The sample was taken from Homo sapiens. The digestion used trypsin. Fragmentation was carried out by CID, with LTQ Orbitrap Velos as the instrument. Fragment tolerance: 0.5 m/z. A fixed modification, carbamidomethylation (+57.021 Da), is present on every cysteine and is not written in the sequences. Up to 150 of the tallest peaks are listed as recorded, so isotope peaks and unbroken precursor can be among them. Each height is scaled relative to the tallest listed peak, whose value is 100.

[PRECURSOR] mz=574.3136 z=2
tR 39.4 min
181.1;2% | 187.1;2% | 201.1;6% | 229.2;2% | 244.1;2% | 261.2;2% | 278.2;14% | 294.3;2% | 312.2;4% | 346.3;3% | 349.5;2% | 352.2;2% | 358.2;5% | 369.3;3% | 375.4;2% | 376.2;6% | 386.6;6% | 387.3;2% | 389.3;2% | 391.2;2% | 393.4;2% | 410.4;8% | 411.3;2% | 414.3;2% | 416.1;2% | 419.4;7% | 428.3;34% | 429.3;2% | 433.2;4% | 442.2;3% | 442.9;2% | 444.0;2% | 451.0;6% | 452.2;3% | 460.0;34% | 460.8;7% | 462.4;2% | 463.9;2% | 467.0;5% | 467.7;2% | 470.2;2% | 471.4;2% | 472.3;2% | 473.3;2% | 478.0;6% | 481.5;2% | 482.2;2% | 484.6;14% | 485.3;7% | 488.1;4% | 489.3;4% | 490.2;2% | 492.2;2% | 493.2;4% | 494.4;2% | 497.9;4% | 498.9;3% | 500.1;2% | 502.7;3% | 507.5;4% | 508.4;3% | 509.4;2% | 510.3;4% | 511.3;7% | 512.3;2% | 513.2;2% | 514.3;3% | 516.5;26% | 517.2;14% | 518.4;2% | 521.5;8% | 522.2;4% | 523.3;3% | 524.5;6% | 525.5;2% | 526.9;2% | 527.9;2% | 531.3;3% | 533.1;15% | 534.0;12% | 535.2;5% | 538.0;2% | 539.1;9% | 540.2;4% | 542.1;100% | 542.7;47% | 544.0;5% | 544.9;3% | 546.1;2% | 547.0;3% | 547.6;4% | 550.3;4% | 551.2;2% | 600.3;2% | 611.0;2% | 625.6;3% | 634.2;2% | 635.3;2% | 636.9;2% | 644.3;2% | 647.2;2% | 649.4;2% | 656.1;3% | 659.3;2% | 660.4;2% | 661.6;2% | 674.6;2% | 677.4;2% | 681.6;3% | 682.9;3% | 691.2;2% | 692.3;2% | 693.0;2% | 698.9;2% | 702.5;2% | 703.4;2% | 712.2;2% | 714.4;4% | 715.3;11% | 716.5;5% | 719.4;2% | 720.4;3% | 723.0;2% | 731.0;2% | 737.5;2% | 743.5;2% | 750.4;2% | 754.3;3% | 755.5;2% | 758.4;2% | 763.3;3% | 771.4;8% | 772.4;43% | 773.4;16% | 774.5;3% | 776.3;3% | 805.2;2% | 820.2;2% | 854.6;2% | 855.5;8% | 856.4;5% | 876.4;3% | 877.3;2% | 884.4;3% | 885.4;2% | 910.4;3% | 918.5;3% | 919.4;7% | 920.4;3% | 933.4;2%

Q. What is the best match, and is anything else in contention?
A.
1) DLM(ox)GFGTK(+4)PR(+6)	99%

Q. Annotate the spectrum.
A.
181.1  y1
201.1  a2
278.2  y2
410.4  y3
411.3  y3 isotope
433.2  b4
460.0  y8++
511.3  y4
512.3  y4 isotope
550.3  y5-H2O
551.2  y5-H2O isotope
715.3  y6
716.5  y6 isotope
772.4  y7
773.4  y7 isotope
919.4  y8
920.4  y8 isotope

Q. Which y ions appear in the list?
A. y1, y2, y3, y4, y6, y7 and y8.

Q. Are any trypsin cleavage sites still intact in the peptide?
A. None.